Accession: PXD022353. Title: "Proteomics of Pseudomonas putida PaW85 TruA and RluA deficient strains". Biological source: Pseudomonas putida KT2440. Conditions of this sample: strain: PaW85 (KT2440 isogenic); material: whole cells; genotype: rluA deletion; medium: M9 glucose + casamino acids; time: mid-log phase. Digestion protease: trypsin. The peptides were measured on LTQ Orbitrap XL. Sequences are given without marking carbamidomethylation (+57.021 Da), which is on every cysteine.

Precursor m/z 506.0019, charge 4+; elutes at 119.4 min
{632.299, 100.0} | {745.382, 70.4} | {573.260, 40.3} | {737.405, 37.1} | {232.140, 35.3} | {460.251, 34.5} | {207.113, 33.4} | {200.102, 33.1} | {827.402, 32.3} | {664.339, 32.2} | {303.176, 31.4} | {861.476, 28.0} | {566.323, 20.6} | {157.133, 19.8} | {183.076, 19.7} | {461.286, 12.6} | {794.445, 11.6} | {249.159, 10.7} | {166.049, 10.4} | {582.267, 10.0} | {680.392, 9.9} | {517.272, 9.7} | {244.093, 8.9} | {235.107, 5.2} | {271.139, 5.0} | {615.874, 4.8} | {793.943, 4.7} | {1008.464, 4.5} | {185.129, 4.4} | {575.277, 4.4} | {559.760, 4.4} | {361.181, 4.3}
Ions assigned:
y2	232.14
y3	361.18
y4	460.25
y5	575.28
y6	632.30
y7	745.38
b10++	582.27
b9-H2O	1008.46
b10-H2O++	573.26
Candidate sequences:
1. EKANHSEVMHIIGDVEGR: highly likely, 90%
Elemental formula: C84H137N27O29S | Cleavages seen: 7 of 17 | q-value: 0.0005 | Protein's organism: Pseudomonas putida